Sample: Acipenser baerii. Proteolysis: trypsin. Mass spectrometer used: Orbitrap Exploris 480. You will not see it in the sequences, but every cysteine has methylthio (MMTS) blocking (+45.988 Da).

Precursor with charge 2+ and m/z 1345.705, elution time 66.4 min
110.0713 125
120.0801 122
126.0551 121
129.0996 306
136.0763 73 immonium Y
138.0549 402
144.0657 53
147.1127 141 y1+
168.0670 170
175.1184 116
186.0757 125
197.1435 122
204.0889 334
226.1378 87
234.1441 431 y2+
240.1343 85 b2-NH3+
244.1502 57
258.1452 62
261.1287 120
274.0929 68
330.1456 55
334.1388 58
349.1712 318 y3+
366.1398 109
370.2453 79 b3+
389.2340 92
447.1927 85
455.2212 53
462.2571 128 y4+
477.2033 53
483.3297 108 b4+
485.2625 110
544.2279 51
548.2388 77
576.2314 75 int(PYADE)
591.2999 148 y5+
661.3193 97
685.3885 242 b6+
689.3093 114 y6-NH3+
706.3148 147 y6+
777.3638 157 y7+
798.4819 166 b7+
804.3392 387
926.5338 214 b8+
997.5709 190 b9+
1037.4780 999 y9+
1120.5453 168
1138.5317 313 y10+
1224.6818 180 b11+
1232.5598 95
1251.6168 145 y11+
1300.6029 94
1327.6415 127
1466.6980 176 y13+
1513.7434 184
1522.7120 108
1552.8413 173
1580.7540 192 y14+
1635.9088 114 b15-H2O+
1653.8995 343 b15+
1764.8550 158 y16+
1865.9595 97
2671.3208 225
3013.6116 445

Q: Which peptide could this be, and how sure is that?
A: KQLLSDLQALNSQLTPYADELN[+0.9840]SK
Match confidence: near certain
Runners-up: none

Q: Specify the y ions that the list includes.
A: y1, y2, y3, y4, y5, y6, y7, y9, y10, y11, y13, y14 and y16.

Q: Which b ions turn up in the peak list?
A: b3, b4, b6, b7, b8, b9, b11 and b15.

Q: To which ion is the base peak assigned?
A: The signal at m/z 1037.4780 corresponds to y9+, namely the last 9 residues (PYADELNSK), charge 1+.

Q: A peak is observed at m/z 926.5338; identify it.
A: Ion b8+ is the peak at m/z 926.5338: the first 8 residues (KQLLSDLQ), charge 1+.